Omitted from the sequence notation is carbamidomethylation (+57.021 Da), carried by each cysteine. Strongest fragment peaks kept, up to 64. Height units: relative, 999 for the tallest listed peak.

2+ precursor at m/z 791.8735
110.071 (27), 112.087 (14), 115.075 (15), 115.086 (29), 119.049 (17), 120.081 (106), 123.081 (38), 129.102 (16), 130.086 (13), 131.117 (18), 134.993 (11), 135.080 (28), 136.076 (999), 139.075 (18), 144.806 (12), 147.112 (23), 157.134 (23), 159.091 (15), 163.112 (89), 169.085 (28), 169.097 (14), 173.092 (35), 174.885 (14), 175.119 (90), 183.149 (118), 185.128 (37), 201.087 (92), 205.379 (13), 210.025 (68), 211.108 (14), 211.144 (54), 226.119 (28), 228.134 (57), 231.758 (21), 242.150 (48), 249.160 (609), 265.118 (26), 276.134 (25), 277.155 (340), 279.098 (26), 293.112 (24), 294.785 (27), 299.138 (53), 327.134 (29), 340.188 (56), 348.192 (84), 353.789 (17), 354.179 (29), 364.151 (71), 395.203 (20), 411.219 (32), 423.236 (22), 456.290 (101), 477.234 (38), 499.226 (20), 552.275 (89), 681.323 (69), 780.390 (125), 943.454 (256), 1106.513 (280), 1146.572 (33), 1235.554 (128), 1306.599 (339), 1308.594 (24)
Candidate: YLAEYYVEEFTR
Confidence in the match: 0.99
Formula: C75H103N15O23; Theoretical neutral mass: 1581.7351 Da; Source protein: Uncharacterized protein (Synpcc7942_1889, Q31M00); Measured neutral mass: 1581.732 Da; Stretches of unproven order: Y1-L2, F10-T11
Interpreted peaks:
mz,ion
175.119,y1+ +R
423.236,y3+ +FT
552.275,y4+ +E
681.323,y5+ +E
780.390,y6+ +V
943.454,y7+ +Y
1106.513,y8+ +Y
1235.554,y9+ +E
1306.599,y10+ +A
277.155,b2+ +YL
348.192,b3+ +A
477.234,b4+ +E
249.160,a2+
157.134,int. LA-CO
173.092,int. AE-CO
185.128,int. LA
201.087,int. AE
265.118,int. EY-CO
293.112,int. EY
299.138,int. YY-CO
327.134,int. YY
364.151,int. AEY
112.087,immonium R-NH3
120.081,immonium F
136.076,immonium Y

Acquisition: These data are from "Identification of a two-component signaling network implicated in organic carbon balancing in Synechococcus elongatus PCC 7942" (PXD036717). Material from Synechococcus elongatus PCC 7942 = FACHB-805 was analysed. Recorded for this sample: strain: PCC 7942; material: cells; genotype: sucrose export strain (CscB-SPS); extract: streptavidin-enriched biotinylated proteins; comparison: RpaA-APEX2 bait versus parent strain without fusion. Proteolysis: trypsin. Run on Q Exactive. Note that fragments of known charge are reported as if singly charged.